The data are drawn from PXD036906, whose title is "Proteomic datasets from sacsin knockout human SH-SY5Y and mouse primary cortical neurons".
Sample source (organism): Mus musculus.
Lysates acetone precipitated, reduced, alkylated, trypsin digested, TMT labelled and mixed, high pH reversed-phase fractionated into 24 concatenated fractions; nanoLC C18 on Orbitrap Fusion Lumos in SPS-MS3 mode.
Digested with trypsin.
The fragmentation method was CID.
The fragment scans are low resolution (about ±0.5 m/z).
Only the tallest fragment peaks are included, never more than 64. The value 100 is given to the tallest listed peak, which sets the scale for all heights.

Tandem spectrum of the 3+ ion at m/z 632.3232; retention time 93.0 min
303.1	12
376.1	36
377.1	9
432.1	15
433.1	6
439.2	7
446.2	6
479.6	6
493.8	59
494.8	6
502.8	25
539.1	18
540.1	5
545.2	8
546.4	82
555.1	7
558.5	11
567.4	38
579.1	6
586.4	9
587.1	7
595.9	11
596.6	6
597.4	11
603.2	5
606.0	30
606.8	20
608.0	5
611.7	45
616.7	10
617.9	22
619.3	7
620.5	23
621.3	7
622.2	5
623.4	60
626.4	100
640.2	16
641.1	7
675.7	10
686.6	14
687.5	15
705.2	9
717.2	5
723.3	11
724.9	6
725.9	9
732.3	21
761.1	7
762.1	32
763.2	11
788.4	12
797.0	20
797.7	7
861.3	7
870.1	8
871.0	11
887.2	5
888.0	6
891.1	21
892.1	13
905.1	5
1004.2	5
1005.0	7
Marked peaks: 626.4 is parent-H2O+++ | 546.4 is y9++ | 493.8 is b7-H2O++ | 567.4 is b8++ | 762.1 is y6 | 502.8 is b7++ | 732.3 is b11++ | 891.1 is y7 | 797.0 is b12++ | 432.1 is y3 | 892.1 is y7 M+1 | 303.1 is y2 | 595.9 is b9++ | 763.2 is y6 M+1 | 723.3 is b11-H2O++ | 675.7 is b10++ | 705.2 is y5 | 545.2 is y4 | 446.2 is y7++ | 433.1 is y3 M+1 | 1004.2 is b7 | 887.2 is b6-H2O
Possible peptides:
- (tmt)-FLQEGTVEGC(cam)LEQR | 0.99
Modifications: a TMT 6/10/11-plex tag on the N-terminus and carbamidomethylation on C10
Molecular formula: C78[13C]4H132N21[15N]O27S
Monoisotopic mass: 1893.9458 Da
Mass error: +1.1 ppm
Explained intensity: 50%
Taxon: Mus musculus
Precursor neutral mass: 1893.948 Da